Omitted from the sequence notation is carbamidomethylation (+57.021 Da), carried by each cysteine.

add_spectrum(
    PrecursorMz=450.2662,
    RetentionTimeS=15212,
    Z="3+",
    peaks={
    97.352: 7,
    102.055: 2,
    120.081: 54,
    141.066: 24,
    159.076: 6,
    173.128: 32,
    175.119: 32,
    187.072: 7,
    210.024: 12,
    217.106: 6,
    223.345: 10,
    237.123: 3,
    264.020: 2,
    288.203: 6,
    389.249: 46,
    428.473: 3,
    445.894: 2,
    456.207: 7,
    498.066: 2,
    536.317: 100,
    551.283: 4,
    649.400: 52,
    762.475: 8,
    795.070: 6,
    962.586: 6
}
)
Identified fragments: y1 +R (175.119), y2 +L (288.203), y3 +T (389.249), y4 +F (536.317), y5 +L (649.400), y6 +L (762.475), y8 +SL (962.586), b2 +AD (187.072), b5-H2O (456.207), a2 (159.076), immonium F (120.081)
Proposed sequence: ADSLSLLLFTLR (prob. 0.99)
Explained intensity: 74%
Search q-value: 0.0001
Taxon: Pseudomonas putida
Neutral mass: 1347.777 Da
Residues the ladder does not order: A1-D2, S3-L4, S5-L6

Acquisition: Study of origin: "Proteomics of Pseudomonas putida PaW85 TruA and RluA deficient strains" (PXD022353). The sample was prepared from Pseudomonas putida KT2440. Experimental condition: strain: PaW85 (KT2440 isogenic); material: whole cells; genotype: rluA deletion; medium: M9 glucose + casamino acids; time: mid-log phase. Digest: trypsin. The mass spectrometer used for acquisition was LTQ Orbitrap XL.